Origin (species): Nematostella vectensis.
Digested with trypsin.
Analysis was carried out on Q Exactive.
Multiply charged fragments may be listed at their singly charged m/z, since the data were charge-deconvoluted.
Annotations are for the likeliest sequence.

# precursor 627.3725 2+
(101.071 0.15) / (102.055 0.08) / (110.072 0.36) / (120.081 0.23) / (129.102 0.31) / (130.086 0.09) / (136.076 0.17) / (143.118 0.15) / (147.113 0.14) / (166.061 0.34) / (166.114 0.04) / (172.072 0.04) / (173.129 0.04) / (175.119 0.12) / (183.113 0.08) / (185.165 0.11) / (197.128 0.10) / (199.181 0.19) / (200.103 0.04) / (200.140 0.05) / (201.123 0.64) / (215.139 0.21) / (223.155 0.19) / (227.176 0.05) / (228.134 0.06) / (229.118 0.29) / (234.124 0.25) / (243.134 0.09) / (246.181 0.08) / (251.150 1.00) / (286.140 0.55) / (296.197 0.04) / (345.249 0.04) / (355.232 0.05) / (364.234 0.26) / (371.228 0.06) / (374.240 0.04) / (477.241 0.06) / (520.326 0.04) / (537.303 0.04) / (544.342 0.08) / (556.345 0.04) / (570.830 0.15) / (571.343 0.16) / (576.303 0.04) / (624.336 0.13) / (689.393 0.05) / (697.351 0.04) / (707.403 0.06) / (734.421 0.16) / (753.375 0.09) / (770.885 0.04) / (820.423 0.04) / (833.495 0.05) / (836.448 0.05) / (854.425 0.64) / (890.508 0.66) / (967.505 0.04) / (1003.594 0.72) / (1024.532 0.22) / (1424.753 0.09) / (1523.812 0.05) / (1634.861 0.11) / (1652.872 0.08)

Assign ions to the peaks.
y1 +R 175.119 | y6 734.421 | y7 +V 833.495 | y8 +G 890.508 | y9 +I 1003.594 | y10^2 +H 570.830 | b2 +IH 251.150 | b3 +I 364.234 | b5 +GV 520.326 | a2 223.155 | imm. H 110.072 | imm. Y 136.076

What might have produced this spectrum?
IHIGVYPSVLR
Chance of being right: 99%

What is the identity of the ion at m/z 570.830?
m/z 570.830, ion y10^2, the last 10 residues (HIGVYPSVLR), charge 2+.